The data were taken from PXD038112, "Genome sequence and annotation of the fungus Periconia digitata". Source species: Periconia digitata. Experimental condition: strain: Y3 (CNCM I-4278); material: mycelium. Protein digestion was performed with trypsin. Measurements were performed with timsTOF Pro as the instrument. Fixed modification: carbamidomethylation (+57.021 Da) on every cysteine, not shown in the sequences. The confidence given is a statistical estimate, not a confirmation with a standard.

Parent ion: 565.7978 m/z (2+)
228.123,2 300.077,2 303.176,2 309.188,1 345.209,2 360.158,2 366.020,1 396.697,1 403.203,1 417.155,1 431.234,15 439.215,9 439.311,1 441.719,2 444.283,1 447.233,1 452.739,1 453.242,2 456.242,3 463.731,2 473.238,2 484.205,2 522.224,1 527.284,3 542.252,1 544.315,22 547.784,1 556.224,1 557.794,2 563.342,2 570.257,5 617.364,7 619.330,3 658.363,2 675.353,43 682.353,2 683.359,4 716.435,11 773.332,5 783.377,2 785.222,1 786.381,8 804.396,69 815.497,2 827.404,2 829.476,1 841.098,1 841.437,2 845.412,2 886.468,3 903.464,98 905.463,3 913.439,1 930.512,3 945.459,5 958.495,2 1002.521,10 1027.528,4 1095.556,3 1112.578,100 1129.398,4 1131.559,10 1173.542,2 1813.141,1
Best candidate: QVVEMLQQR - 99%
PTMs: none
Molecular formula: C47H83N15O15S
Theoretical neutral mass: 1129.5914 Da
Precursor error: -9.1 ppm
Matched intensity: 57%
Source protein: Plasma membrane ATPase (PDIGIT_LOCUS4221, A0A9W4U9B9)
Cleavage: one end was not made by the enzyme
Order taken from the database: Q8-R9
What each peak is:
ion	m/z
y2	303.176
b3-H2O	309.188
int VEM	360.158
y3	431.234
b4-NH3	439.215
b4	456.242
int VEML	473.238
y4-NH3	527.284
y4	544.315
b5-NH3	570.257
y5	675.353
b6-H2O	682.353
y6-H2O	786.381
y6	804.396
y7	903.464
y8	1002.521